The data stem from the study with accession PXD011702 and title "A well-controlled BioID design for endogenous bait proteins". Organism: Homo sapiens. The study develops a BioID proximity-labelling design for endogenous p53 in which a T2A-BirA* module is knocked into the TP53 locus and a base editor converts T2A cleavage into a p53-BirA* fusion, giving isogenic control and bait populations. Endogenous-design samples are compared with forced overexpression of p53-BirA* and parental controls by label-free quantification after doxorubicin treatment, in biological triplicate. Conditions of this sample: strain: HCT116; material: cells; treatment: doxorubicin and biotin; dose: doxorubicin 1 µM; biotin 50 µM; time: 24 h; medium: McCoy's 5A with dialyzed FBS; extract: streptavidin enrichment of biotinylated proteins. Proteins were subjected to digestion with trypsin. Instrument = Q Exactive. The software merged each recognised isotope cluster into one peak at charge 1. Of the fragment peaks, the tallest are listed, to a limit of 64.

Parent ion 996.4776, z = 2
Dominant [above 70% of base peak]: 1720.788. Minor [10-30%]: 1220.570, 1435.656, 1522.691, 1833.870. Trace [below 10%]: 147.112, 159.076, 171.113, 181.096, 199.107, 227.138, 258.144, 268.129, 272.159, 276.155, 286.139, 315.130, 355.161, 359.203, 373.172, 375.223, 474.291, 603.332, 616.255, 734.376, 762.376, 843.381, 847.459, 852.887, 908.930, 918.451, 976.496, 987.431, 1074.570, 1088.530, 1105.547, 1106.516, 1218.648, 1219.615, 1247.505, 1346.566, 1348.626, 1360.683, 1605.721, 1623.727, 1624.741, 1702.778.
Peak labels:
147.112 → y1 +K
276.155 → y2 +E
375.223 → y3 +V
474.291 → y4 +V
603.332 → y5 +E
734.376 → y6 +M
847.459 → y7 +L
976.496 → y8 +E
1105.547 → y9 +E
1220.570 → y10 +D
1348.626 → y11 +Q
1435.656 → y12 +S
1522.691 → y13 +S
1623.727 → y14 +T
1720.788 → y15 +P
1833.870 → y16 +L
159.076 → b2 +SA
272.159 → b3 +L
258.144 → y2-H2O
1605.721 → y14-H2O
1702.778 → y15-H2O
908.930 → y16-NH3²⁺
171.113 → PT-CO internal
181.096 → PT-H2O internal
199.107 → PT internal
268.129 → PTS-H2O internal
286.139 → PTS internal
373.172 → PTSS internal
616.255 → PTSSQD internal
1624.741 → y14 13C
Peptide call: SALPTSSQDEELMEVVEK (confidence 99%)
Theoretical neutral mass: 1990.9405 Da | Precursor error: +0.1 ppm | Matched intensity: 85% | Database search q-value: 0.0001 | Protein match: Serine/arginine repetitive matrix protein 2 (SRRM2, Q9UQ35) | Position in protein: 1227-1244 | Organism: Homo sapiens | Residues whose order the peaks leave open: S1-A2